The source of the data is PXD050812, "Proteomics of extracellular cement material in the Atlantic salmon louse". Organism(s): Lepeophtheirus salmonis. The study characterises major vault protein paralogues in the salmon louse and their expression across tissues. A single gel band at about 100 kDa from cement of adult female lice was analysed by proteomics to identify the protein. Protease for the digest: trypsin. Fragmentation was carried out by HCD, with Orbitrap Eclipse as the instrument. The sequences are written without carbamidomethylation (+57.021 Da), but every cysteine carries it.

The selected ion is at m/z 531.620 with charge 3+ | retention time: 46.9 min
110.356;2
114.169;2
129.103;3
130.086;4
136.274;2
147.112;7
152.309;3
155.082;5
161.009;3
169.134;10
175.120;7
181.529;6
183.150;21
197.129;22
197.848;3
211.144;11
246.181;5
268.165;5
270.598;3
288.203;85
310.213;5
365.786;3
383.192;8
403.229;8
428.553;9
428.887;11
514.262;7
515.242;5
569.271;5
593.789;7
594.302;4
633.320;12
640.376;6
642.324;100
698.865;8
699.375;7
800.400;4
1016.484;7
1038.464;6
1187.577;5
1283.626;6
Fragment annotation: 147.11 is y1, 246.18 is y2, 640.38 is y6, 800.40 is y7, 1016.48 is y9, 593.79 is y11^2+, 1283.63 is y12, 642.32 is y12^2+, 428.55 is y12^3+, 698.87 is y13^2+, 197.13 is b2, 310.21 is b3, 129.10 is y1-H2O, 130.09 is y1-NH3, 633.32 is y12-H2O^2+, 169.13 is a2, 155.08 is internal PG, 183.15 is internal PI-CO, 211.14 is internal PI, 268.17 is internal IPG, 383.19 is internal PGLD, 428.89 is y12^3+ 13C
Likeliest peptide: VPIPGLDTCGHSIVK
Est. probability: 99%
Modified residues: only the fixed ones; Formula: C70H117N19O21S; Monoisotopic mass: 1591.8392 Da; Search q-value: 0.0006; Neutral mass: 1591.838 Da